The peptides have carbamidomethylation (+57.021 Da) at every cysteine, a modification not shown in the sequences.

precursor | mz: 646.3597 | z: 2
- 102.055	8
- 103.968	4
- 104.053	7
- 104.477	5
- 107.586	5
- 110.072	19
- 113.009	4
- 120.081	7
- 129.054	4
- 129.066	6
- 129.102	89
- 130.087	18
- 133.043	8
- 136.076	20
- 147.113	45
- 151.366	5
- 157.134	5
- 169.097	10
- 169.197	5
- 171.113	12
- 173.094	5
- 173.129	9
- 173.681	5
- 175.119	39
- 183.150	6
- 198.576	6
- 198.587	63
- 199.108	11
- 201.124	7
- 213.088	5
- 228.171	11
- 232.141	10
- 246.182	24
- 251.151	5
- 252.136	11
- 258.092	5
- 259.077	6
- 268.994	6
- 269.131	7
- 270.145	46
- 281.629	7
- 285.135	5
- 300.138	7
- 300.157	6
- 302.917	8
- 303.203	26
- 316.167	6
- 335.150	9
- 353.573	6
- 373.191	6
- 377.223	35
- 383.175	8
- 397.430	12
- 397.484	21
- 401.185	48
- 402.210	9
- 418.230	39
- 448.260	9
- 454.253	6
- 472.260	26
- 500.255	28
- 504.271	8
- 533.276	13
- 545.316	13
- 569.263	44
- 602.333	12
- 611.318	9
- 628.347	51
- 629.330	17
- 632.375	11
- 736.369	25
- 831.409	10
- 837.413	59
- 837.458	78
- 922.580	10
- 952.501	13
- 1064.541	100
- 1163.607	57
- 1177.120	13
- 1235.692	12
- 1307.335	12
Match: KVNLTMTLSER - very high, 98%
Calculated mass: 1290.6966 Da
Precursor mass error: +6.4 ppm
Share of listed intensity explained: 21%
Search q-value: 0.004
Identified fragments: y1 175.12 | y4 504.27 | y6 736.37 | y7 837.41 | y9 1064.54 | y10 1163.61 | b2 228.17 | imm. E 102.06 | imm. M 104.05

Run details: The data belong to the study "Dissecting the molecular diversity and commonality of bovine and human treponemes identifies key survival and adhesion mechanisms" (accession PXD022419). Recorded for this sample: organism: Treponema phagedenis; material: cell pellet. The proteins underwent trypsin digestion. The mass spectrometer used for acquisition was Q Exactive.